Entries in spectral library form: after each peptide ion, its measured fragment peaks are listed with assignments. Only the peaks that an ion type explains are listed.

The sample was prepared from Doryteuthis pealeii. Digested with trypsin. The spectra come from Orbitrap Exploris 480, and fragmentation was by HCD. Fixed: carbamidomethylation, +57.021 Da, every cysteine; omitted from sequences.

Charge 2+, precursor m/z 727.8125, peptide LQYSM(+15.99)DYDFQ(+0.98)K
214.155	9	a2
225.124	46	b2-NH3
235.075	8	internal SM(+15.99)
242.150	100	b2
251.103	8	internal YS
258.145	18	y2-H2O
276.155	15	y2
277.119	7	internal FQ(+0.98)
350.102	12	internal SM(+15.99)D
394.125	10	internal DYD
405.213	6	b3
423.224	36	y3
513.164	9	internal YSM(+15.99)D
538.251	30	y4
662.263	9	y10-H2O 2+
701.315	38	y5
816.341	26	y6
899.377	15	y7-CH4SO
963.376	10	y7
986.410	43	y8-CH4SO
1050.409	30	y8
1149.474	77	y9-CH4SO
1213.473	37	y9
Chance of being right: 0.99